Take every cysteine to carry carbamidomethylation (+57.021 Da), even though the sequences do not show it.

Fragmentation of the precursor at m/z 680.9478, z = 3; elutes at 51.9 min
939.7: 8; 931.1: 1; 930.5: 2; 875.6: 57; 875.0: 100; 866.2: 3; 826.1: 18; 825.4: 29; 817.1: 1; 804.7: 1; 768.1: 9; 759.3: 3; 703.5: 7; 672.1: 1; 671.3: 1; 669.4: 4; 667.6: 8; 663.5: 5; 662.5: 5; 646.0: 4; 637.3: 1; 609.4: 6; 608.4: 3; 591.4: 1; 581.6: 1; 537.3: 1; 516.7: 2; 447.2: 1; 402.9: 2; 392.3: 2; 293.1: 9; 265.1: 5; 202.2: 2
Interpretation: YEVDEDEEIDDEDNRR (99%)
Modifications: none
Formula: C81H121N23O39
Intensity explained: 61%
Bonds covered: 6 of 15
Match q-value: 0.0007
Taxon: Saccharomyces cerevisiae
Observed mass: 2039.822 Da
Peak annotations:
y10²⁺	646.0
y11²⁺	703.5
y12²⁺	768.1
y13²⁺	825.4
y14²⁺	875.0
y15²⁺	939.7
b2	293.1
y15-H2O²⁺	930.5
b11-H2O²⁺	667.6
a2	265.1
a5	608.4

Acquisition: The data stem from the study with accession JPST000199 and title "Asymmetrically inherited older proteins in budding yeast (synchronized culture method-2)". The material is from Saccharomyces cerevisiae. The sample: run type: fraction series; material: daughter cells; time: one synchronized cell cycle from virgin G1 cells; fraction: 1. The digest was prepared with trypsin. Instrument used: LTQ Orbitrap. Low-resolution MS/MS; allow 0.5 m/z on fragment masses.